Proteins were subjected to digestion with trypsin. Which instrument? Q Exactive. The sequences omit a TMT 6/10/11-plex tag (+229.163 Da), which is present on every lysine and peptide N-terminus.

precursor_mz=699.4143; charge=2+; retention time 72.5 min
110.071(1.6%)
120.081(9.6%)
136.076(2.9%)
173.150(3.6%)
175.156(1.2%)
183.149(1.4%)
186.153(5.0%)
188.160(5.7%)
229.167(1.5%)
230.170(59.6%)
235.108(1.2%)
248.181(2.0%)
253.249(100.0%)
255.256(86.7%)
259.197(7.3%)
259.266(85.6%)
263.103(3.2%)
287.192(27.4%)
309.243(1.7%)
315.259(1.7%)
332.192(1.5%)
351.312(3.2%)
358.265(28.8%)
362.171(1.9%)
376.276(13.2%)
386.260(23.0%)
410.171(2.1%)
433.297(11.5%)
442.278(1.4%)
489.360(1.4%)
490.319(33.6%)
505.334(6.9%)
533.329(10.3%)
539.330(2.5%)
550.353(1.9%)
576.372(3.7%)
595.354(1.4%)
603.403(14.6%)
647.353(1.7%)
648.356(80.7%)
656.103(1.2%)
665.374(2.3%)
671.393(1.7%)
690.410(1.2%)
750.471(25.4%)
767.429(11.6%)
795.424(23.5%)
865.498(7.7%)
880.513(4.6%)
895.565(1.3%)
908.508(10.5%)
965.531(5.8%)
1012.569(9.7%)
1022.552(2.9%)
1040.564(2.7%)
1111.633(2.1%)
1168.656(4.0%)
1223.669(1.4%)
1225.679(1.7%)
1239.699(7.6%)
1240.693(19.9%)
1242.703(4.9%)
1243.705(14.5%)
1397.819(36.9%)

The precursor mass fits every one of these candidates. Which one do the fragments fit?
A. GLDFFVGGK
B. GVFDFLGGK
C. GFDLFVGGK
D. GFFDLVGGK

B. b and y ions with a match: 8 for A, 16 for B, 8 for C and 8 for D.

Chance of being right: 0.99
Marked peaks: 120.08 = imm(F) | 230.17 = intact tag | 235.11 = int FD-CO | 259.20 = a1 | 263.10 = int FD | 287.19 = b1 | 358.27 = a2 | 362.17 = int VFD | 376.28 = y1 | 386.26 = b2 | 410.17 = int FDF | 433.30 = y2 | 490.32 = y3 | 505.33 = a3 | 533.33 = b3 | 603.40 = y4 | 648.36 = b4 | 690.41 = prec-H2O++ | 750.47 = y5 | 767.43 = a5 | 795.42 = b5 | 865.50 = y6 | 880.51 = a6 | 908.51 = b6 | 965.53 = b7 | 1012.57 = y7 | 1022.55 = b8 | 1111.63 = y8 | 1397.82 = prec